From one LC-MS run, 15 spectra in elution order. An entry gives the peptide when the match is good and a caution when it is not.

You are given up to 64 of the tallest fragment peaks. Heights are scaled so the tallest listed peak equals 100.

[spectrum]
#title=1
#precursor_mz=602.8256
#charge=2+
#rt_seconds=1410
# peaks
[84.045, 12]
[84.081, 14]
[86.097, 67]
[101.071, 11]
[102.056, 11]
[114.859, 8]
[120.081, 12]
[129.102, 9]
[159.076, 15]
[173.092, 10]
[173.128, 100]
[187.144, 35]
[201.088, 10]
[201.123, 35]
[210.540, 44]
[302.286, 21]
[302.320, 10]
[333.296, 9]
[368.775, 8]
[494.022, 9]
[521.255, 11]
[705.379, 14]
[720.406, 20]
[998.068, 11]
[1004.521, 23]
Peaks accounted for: {"84.05": "imm(E-H2O)", "84.08": "imm(K-NH3)", "86.10": "imm(L/I)", "102.06": "imm(E)", "129.10": "y1-H2O+", "173.09": "internal AE-CO", "173.13": "a2+", "201.09": "internal AE", "201.12": "b2+", "521.26": "y5+", "705.38": "y7+", "1004.52": "y10+"}
Proposed peptides:
1. TVAEVIAEGSTK: probable, 90%
Elemental formula: C51H89N13O20
Precursor mass error: +1.6 ppm

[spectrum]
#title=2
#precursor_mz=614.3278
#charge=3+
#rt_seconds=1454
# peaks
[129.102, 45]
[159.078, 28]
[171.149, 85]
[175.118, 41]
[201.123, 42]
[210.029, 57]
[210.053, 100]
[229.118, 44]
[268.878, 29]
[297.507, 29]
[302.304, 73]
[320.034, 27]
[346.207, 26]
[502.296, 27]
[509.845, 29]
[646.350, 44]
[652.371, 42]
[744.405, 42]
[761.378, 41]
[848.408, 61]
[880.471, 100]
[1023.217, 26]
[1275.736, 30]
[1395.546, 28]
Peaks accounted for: {"129.10": "y1-H2O+", "201.12": "y2-NH3+", "346.21": "y3+", "646.35": "y6+", "652.37": "b6+", "761.38": "y7+", "848.41": "y8+", "880.47": "b8+"}
Proposed peptides:
1. KPTEPVLDISDSNVQAK: probable, 90%
Elemental formula: C79H133N21O29
Precursor mass error: +2.0 ppm

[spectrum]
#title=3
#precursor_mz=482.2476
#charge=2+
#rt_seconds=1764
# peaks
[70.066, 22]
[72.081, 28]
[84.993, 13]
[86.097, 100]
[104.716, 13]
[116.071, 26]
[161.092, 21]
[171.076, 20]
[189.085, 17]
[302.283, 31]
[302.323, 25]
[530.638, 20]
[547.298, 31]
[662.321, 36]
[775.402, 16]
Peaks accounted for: {"72.08": "imm(V)", "86.10": "imm(L/I)", "161.09": "a2+", "171.08": "b2-H2O+", "189.09": "b2+", "547.30": "y4+", "662.32": "y5+", "775.40": "y6+"}
Proposed peptides:
1. STLDSWVR: probable, 90%
Elemental formula: C42H66N12O14
Precursor mass error: -1.6 ppm

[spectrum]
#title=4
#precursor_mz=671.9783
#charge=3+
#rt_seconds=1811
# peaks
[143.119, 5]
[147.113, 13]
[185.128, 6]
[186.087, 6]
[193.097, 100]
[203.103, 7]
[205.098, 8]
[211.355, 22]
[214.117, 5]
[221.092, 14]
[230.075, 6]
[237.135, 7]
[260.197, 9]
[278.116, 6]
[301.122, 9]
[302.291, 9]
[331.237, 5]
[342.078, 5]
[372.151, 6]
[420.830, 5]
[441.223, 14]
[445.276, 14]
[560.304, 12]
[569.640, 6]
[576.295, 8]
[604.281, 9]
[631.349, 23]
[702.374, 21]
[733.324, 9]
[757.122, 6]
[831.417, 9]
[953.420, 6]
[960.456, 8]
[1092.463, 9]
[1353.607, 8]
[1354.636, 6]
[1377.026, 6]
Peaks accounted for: {"147.11": "y1+", "185.13": "internal AI", "186.09": "internal NA", "193.10": "a2+", "205.10": "internal GF", "221.09": "b2+", "230.08": "internal DN", "237.14": "internal VH", "260.20": "y2+", "278.12": "b3+", "331.24": "y3+", "372.15": "internal AADN", "441.22": "internal GFVH", "445.28": "y4+", "560.30": "y5+", "631.35": "y6+", "702.37": "y7+", "831.42": "y8+", "953.42": "b8+", "960.46": "y9+", "1353.61": "y12+"}
Proposed peptides:
1. GYGFVHYETEEAADNAIK: confident, 99%
Elemental formula: C90H128N22O31
Precursor mass error: +0.7 ppm

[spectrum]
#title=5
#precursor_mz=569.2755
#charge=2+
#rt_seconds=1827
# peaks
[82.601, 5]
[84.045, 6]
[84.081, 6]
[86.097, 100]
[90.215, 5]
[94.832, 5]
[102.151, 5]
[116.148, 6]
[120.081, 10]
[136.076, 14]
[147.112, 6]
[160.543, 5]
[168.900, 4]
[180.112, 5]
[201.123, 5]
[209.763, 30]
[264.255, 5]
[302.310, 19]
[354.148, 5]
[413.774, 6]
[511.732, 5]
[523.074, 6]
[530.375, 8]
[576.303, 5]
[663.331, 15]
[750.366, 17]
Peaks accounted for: {"84.05": "a1+", "84.08": "imm(K-NH3)", "86.10": "imm(L/I)", "136.08": "imm(Y)", "147.11": "y1+", "201.12": "internal IS", "576.30": "y5+", "663.33": "y6+", "750.37": "y7+"}
Proposed peptides:
1. (-17.03)-QYISSSDNLK: probable, 90%
Elemental formula: C49H76N12O19
Precursor mass error: +1.3 ppm

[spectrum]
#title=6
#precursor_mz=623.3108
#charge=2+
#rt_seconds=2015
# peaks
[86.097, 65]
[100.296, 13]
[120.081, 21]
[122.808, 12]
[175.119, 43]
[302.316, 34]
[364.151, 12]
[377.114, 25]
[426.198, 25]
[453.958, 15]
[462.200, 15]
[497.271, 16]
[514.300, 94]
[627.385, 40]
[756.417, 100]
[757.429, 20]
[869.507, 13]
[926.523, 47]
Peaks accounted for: {"86.10": "imm(L/I)", "175.12": "y1+", "377.11": "b4+", "426.20": "b5-CH4SO+", "497.27": "y4-NH3+", "514.30": "y4+", "627.39": "y5+", "756.42": "y6+", "869.51": "y7+", "926.52": "y8+"}
Proposed peptides:
1. GDM(+15.99)GIEIPLER: confident, 99%
Elemental formula: C52H88N14O19S
Precursor mass error: -0.0 ppm

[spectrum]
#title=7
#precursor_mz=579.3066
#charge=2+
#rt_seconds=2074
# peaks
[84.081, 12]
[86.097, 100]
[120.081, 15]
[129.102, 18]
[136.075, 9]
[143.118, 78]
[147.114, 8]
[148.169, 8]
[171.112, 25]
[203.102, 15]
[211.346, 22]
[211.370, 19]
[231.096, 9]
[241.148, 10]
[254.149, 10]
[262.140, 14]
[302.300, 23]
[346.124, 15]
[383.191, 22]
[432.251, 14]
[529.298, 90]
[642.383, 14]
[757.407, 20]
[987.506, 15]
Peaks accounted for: {"84.08": "imm(K-NH3)", "86.10": "imm(L/I)", "129.10": "y1-H2O+", "143.12": "a2+", "147.11": "y1+", "171.11": "b2+", "203.10": "internal TE-CO", "231.10": "internal TE", "254.15": "b3-H2O+", "262.14": "y2+", "346.12": "internal TED", "383.19": "b4-H2O+", "432.25": "y4+", "529.30": "y5+", "642.38": "y6+", "757.41": "y7+", "987.51": "y9+"}
Proposed peptides:
1. GLTEDIPGLDK: confident, 99%
Elemental formula: C50H84N12O19
Precursor mass error: +0.9 ppm

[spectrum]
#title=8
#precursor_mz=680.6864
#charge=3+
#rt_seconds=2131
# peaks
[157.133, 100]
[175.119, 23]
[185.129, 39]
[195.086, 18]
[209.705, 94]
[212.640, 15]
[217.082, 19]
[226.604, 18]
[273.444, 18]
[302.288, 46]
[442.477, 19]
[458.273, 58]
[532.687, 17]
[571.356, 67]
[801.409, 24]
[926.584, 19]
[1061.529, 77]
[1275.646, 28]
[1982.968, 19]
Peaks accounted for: {"157.13": "a2+", "175.12": "y1+", "185.13": "b2+", "195.09": "internal GH", "217.08": "internal SE", "458.27": "y4+", "571.36": "y5+", "801.41": "y7+", "1061.53": "y9+", "1275.65": "y11+"}
Proposed peptides:
1. ALSEVAGHTLPYDDLPSVR: probable, 90%
Elemental formula: C90H142N24O30
Precursor mass error: +2.4 ppm

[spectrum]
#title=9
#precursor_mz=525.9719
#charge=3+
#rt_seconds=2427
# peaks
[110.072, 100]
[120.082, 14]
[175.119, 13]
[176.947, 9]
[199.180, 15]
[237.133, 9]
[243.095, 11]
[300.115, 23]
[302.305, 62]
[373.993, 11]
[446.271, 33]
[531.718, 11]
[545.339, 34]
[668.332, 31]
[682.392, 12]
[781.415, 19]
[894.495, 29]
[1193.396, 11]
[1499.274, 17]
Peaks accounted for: {"110.07": "imm(H)", "175.12": "y1+", "237.13": "internal HV", "446.27": "y4+", "545.34": "y5+", "668.33": "b6+", "682.39": "y6+", "781.42": "b7+", "894.50": "b8+"}
Proposed peptides:
1. DLARPDLIHVLTGR: probable, 90%
Elemental formula: C69H118N22O20
Precursor mass error: +2.9 ppm

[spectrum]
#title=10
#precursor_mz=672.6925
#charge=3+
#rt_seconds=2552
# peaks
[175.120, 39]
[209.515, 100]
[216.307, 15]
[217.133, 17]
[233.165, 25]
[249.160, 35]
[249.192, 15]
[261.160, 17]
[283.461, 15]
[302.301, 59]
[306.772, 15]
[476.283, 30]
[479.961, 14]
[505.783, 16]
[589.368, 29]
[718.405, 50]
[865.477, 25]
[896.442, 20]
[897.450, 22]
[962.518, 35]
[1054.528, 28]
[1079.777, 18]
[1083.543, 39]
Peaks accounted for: {"175.12": "y1+", "249.16": "a2+", "476.28": "y4+", "589.37": "y5+", "718.41": "y6+", "865.48": "y7+", "962.52": "y8+", "1054.53": "b10+"}
Proposed peptides:
1. IYNAGHVLADPFEISTLR: probable, 90%
Elemental formula: C92H142N24O27
Precursor mass error: +4.0 ppm

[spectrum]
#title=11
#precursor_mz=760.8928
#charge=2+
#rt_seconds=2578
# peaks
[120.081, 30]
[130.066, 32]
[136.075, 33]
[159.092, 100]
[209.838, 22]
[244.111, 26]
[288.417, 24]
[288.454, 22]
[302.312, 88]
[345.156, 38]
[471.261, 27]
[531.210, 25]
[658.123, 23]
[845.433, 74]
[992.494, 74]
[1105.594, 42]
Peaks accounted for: {"120.08": "imm(F)", "159.09": "imm(W)", "244.11": "b2+", "345.16": "b3+", "845.43": "y8+", "992.49": "y9+", "1105.59": "y10+"}
Proposed peptides:
1. WGTALFGGNEEVLK: probable, 90%
Elemental formula: C70H105N17O21
Precursor mass error: +2.6 ppm

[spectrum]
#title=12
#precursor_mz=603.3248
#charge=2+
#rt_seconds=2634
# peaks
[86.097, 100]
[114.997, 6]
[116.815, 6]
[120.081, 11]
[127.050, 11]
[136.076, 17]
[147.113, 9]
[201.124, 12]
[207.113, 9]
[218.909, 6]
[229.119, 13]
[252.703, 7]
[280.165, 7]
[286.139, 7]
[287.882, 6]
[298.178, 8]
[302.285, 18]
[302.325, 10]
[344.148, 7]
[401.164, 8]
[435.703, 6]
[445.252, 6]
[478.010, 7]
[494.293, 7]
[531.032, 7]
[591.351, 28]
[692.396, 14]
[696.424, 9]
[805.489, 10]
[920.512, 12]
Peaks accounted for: {"86.10": "imm(L/I)", "120.08": "imm(F)", "147.11": "y1+", "201.12": "internal SL", "229.12": "internal DL", "280.17": "internal PSL-H2O", "286.14": "b3+", "298.18": "internal PSL", "344.15": "internal DLD", "401.16": "b4+", "494.29": "y4+", "591.35": "y5+", "692.40": "y6+", "805.49": "y7+", "920.51": "y8+"}
Proposed peptides:
1. GDLDLTPSLFK: confident, 99%
Elemental formula: C55H88N12O18
Precursor mass error: +0.9 ppm

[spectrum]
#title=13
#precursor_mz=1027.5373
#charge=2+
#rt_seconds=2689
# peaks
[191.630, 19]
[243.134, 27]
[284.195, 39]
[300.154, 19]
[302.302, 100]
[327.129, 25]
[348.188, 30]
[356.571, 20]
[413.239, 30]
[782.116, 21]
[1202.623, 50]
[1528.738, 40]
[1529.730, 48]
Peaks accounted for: {"284.20": "b3+", "327.13": "internal PND", "348.19": "y4+", "413.24": "internal EIIG", "1202.62": "y12+", "1528.74": "y15+", "1529.73": "y15+ iso1"}
Proposed peptides:
1. VAILEPNDPSDVTEIIGSGK: possible, 60%

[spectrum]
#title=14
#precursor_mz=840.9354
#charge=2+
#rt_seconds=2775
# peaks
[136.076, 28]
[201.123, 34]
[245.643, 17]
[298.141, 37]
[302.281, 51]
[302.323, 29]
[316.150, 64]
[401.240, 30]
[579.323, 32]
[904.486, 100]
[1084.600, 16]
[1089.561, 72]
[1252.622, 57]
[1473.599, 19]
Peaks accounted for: {"136.08": "imm(Y)", "201.12": "b2+", "298.14": "b3-H2O+", "316.15": "b3+", "579.32": "y5+", "904.49": "y8+", "1089.56": "y10+", "1252.62": "y11+"}
Proposed peptides:
1. VTDIYGQPLDFSIGR: probable, 90%
Elemental formula: C76H117N19O24
Precursor mass error: +2.6 ppm

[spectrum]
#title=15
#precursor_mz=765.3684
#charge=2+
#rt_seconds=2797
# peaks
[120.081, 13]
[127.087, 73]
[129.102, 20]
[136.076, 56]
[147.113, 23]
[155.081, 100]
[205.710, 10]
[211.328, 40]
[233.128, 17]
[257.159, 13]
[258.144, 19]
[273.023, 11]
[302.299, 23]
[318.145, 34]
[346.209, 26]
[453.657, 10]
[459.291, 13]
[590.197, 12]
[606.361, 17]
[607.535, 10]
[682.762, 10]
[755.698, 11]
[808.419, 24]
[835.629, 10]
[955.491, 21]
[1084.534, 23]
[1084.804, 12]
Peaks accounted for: {"120.08": "imm(F)", "127.09": "a2+", "129.10": "y1-H2O+", "136.08": "imm(Y)", "147.11": "y1+", "155.08": "b2+", "257.16": "y2-H2O+", "258.14": "y2-NH3+", "318.15": "b3+", "346.21": "y3+", "459.29": "y4+", "606.36": "y5+", "808.42": "y7+", "955.49": "y8+", "1084.53": "y9+"}
Proposed peptides:
1. GPYQEFSDFLAQK: confident, 99%
Elemental formula: C71H100N16O22
Precursor mass error: +1.6 ppm

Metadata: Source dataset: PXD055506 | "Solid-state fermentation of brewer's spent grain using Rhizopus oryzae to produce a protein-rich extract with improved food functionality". Species listed for the study: Hordeum vulgare and Rhizopus arrhizus. Recorded for this sample: treatment: solid-state fermentation with Rhizopus oryzae; material: brewer's spent grain. Digestion of the proteins employed trypsin. The peptide ions were fragmented by HCD; the mass spectrometer was Q Exactive HF.